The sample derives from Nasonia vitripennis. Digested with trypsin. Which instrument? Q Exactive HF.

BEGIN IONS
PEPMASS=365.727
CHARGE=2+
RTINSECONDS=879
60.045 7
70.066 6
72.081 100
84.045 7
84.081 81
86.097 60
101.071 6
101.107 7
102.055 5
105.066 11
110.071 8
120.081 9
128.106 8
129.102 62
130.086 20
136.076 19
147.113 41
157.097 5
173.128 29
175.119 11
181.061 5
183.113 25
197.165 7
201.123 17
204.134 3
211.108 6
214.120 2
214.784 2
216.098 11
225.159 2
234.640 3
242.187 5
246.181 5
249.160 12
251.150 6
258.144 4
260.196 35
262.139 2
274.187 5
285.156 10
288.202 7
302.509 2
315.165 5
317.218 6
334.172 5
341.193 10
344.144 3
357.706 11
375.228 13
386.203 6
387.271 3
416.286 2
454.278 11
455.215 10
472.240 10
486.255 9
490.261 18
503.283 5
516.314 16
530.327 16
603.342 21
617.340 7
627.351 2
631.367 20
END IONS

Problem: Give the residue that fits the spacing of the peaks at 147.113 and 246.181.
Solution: With a residue mass of 99.068, valine (V) matches the gap of 99.068.

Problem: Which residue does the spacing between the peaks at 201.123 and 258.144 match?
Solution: A residue mass of 57.021, that of glycine (G), matches the observed gap of 57.021.

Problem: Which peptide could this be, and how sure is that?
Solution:
1. VTGINVK	highly likely, 90%

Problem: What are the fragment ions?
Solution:
72.081 → imm(V)
84.081 → imm(K-NH3)
86.097 → imm(L/I)
101.107 → imm(K)
129.102 → y1-H2O
130.086 → y1-NH3
147.113 → y1
173.128 → a2
183.113 → b2-H2O
201.123 → b2
246.181 → y2
258.144 → b3
285.156 → GIN internal
386.203 → TGIN internal
530.327 → y5